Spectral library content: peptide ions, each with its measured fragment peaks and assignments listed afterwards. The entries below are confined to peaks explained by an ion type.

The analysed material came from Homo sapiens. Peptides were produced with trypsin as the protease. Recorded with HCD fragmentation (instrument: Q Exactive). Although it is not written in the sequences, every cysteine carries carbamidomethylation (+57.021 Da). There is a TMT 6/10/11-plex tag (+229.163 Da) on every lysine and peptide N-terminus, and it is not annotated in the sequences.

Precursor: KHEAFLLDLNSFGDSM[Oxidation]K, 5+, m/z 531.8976
'120.081': 320 Imm-F / '174.087': 46 internal NS-CO / '201.124': 155 internal LD-CO / '202.083': 51 internal NS /
'207.113': 184 internal SF-CO / '228.135': 46 internal LN / '229.118': 70 internal LD / '230.170': 540 tag ion /
'235.108': 49 internal SF / '285.181': 65 b3^3+ / '308.860': 105 b4^3+ / '362.747': 150 b2^2+ /
'376.276': 529 y1 / '427.268': 503 b3^2+ / '459.313': 73 y2-CH4SO / '462.787': 771 b4^2+ /
'536.321': 999 b5^2+ / '546.345': 93 y3-CH4SO / '587.429': 43 b1 / '592.863': 488 b6^2+ /
'649.405': 64 b7^2+ / '661.371': 74 y4-CH4SO / '706.919': 478 b8^2+ / '718.394': 218 y5-CH4SO /
'865.461': 49 y6-CH4SO
Certainty: 90%

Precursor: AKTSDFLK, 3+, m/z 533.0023
'120.081': 63 Imm-F / '230.170': 999 tag ion / '273.212': 66 a1 / '301.207': 58 b1 /
'376.275': 546 y1 / '472.287': 86 b5-H2O^2+ / '481.288': 563 b5^2+ / '489.359': 210 y2 /
'554.824': 141 b6^2+ / '636.428': 399 y3 / '751.453': 55 y4 / '838.484': 81 y5 /
'961.567': 99 b5
Certainty: 99%

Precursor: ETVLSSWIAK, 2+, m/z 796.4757
'159.092': 107 Imm-W / '230.170': 999 tag ion / '331.219': 113 a1 / '359.214': 295 b1 /
'376.276': 545 y1 / '447.314': 260 y2 / '460.261': 150 b2 / '531.335': 70 a3 /
'559.331': 167 b3 / '560.396': 84 y3 / '672.415': 144 b4 / '746.481': 67 y4 /
'759.447': 99 b5 / '828.469': 74 b6-H2O / '846.477': 82 b6 / '920.541': 104 y6 /
'1033.625': 54 y7 / '1145.646': 59 b8
Certainty: 99%